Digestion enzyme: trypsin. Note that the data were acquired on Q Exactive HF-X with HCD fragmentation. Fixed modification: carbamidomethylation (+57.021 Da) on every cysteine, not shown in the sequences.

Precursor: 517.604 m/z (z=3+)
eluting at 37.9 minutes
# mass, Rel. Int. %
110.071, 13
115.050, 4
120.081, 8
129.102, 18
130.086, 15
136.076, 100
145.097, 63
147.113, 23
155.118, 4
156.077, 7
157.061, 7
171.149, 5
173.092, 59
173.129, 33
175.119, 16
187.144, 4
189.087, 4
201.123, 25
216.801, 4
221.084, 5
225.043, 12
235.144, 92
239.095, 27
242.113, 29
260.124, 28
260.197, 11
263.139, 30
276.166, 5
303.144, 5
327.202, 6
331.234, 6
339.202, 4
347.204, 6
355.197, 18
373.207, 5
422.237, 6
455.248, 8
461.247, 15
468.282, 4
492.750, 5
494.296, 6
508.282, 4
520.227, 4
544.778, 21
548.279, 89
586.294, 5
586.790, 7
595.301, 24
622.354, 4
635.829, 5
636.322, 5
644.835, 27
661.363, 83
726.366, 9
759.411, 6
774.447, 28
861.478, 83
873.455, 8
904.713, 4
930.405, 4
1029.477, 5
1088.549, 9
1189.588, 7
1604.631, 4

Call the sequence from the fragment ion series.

The neutral mass calculated from the precursor m/z 517.604 and charge 3+ is 1549.790 Da.

With water plus a proton (19.018) as the starting point, the y ladder from the C-terminus reads:
y1 147.113: +128.095 = K
y2 260.197: +113.084 = L/I
y3 331.234: +71.037 = A
y4 494.296: +163.062 = Y
y5 622.354: +128.058 = Q
y6 759.411: +137.057 = H
y7 873.455: +114.044 = N
y9 1088.549: +215.094 = maybe N + T, or Q + S; order not shown
y10 1189.588: +101.039 = T
Remaining mass between the last y ion and MH+: 361.21 = residues not identified by this step

Result: [gap 361.21]T[gap 215.094]NHQYALK, incomplete where a mass is shown. Each L may be isoleucine.

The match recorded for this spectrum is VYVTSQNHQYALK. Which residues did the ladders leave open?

The gap of 361.21 is VYV, calculated 361.200.
The gap of 215.094 is SQ, calculated 215.091.
The peptide's calculated mass is 1549.789 Da.

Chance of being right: 99%
Assigned peaks: 110.071 = immonium H | 129.102 = y1-H2O+ | 130.086 = y1-NH3+ | 136.076 = immonium Y | 147.113 = y1+ | 235.144 = a2+ | 260.197 = y2+ | 263.139 = b2+ | 331.234 = y3+ | 492.750 = y8-NH3++ | 494.296 = y4+ | 544.778 = y9++ | 586.294 = y10-H2O++ | 586.790 = y10-NH3++ | 595.301 = y10++ | 622.354 = y5+ | 635.829 = y11-H2O++ | 636.322 = y11-NH3++ | 644.835 = y11++ | 726.366 = y12++ | 759.411 = y6+ | 873.455 = y7+ | 1088.549 = y9+ | 1189.588 = y10+
Probable co-eluting peptide: TASLLSNATR, 2+, precursor 517.29. Ions: 173.092 = b2+ | 175.119 = y1+ | 260.124 = b3+ | 276.166 = y2+ | 347.204 = y3+ | 373.207 = b4+ | 461.247 = y4+ | 548.279 = y5+ | 661.363 = y6+ | 774.447 = y7+ | 861.478 = y8+